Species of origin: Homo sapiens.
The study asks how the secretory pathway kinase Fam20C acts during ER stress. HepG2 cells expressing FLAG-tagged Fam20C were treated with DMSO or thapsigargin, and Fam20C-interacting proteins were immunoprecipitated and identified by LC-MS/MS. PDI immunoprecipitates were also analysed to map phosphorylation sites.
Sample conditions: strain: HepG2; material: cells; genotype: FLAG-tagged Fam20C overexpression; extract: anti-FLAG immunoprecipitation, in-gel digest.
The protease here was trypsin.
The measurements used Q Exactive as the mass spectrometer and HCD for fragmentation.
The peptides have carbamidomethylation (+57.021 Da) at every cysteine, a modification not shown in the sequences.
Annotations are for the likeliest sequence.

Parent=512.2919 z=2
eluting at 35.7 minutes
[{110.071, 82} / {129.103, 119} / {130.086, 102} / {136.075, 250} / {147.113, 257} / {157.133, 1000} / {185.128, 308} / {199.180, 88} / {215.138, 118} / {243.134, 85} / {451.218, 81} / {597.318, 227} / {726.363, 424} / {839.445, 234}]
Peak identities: 147.113 = y1 +K; 597.318 = y5; 726.363 = y6 +E; 839.445 = y7 +I; 185.128 = b2 +AL; 129.103 = y1-18; 130.086 = y1-17; 157.133 = a2; 215.138 = internal IE-28; 243.134 = internal IE; 451.218 = internal TSYV; 136.075 = imm. Y
Peptide call: ALIETSYVK (0.98)
Modifications: none
Molecular formula: C47H78N10O15
Mass error: +4.3 ppm
Backbone bonds with an ion: 4 of 8
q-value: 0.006
Stretches of unproven order: A1-L2, T5-V8